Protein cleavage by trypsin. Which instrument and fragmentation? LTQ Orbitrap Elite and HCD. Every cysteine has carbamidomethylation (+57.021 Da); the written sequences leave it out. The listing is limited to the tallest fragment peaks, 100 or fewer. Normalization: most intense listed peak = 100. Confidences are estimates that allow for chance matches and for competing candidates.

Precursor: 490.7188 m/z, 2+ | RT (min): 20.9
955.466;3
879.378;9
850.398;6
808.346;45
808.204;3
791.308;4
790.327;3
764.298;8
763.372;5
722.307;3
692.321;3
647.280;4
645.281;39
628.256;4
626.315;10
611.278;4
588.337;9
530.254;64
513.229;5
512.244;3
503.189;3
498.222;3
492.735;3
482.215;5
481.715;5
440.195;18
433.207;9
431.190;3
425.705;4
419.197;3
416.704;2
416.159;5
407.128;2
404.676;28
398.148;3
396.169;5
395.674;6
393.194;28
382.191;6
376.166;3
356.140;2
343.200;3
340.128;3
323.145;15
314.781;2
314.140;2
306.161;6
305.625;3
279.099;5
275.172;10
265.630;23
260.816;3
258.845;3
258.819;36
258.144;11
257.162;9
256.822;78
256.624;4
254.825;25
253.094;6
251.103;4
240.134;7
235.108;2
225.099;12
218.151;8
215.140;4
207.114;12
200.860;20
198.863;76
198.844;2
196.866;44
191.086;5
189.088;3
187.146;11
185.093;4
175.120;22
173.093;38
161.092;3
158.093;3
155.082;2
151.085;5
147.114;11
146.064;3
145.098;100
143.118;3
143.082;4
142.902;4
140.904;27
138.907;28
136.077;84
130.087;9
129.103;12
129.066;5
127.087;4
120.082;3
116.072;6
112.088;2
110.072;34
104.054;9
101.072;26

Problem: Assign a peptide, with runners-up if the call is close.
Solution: TAYDHSMR
ID confidence: 99%
Alternatives: nothing close

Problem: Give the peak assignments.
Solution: 145.10 (a(2)); 136.08 (immonium Y); 530.25 (y(4)); 808.35 (y(6)); 645.28 (y(5)); 173.09 (b(2)); 110.07 (immonium H); 393.19 (y(3)); 404.68 (y(6)++); 265.63 (y(4)++); 175.12 (y(1)); 440.20 (y(7)++); 323.15 (y(5)++); 207.11 (int(AY-CO)); 225.10 (int(HS)); 879.38 (y(7)); 104.05 (immonium M); 253.09 (int(DH)); 306.16 (y(2)); 395.67 (y(6)-H2O++); 279.10 (int(YD)); 513.23 (y(4)-NH3); 416.16 (int(YDH)); 482.22 (prec-H2O++ isotope); 481.72 (prec-H2O++); 628.26 (y(5)-NH3); 251.10 (int(YD-CO)); 256.62 (y(4)-H2O++); 158.09 (y(1)-NH3); 790.33 (y(6)-H2O); 431.19 (y(7)-H2O++); 340.13 (int(DHS)); 503.19 (int(YDHS)); 376.17 (y(3)-NH3); 512.24 (y(4)-H2O); 314.14 (y(5)-H2O++); 235.11 (int(AY)); 155.08 (b(2)-H2O); 112.09 (immonium R-NH3); 356.14 (int(HSM))

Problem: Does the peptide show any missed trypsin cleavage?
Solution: There are none.